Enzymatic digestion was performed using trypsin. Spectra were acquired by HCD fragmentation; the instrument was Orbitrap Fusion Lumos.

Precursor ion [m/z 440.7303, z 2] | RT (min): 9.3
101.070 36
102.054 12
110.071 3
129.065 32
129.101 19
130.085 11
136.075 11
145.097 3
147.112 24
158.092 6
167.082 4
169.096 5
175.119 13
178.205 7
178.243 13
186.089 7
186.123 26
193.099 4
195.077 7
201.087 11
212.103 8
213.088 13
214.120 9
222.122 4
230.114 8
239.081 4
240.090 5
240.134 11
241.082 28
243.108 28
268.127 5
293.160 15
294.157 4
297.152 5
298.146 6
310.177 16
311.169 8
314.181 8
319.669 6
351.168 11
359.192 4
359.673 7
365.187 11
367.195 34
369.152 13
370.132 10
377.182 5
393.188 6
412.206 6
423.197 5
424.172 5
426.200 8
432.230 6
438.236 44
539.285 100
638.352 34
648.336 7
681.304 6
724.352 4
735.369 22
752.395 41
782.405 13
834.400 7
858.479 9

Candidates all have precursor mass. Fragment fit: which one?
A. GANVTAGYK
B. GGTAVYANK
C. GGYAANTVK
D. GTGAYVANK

Best fit: A
Matched b and y ions per candidate: 9 for A, 1 for B, 1 for C and 1 for D.

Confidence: very strong
Assignments:
- a2, 101.070
- b2, 129.065
- y1-H2O, 129.101
- y1-NH3, 130.085
- Imm-Y, 136.075
- y1, 147.112
- AN-CO internal, 158.092
- AN internal, 186.089
- NV-CO internal, 186.123
- TAG-H2O internal, 212.103
- NV internal, 214.120
- TAG internal, 230.114
- b3, 243.108
- y2, 310.177
- y6-NH3^2+, 311.169
- y3, 367.195
- b5-NH3, 426.200
- y4, 438.236
- y5, 539.285
- y6, 638.352
- y7-NH3, 735.369
- y7, 752.395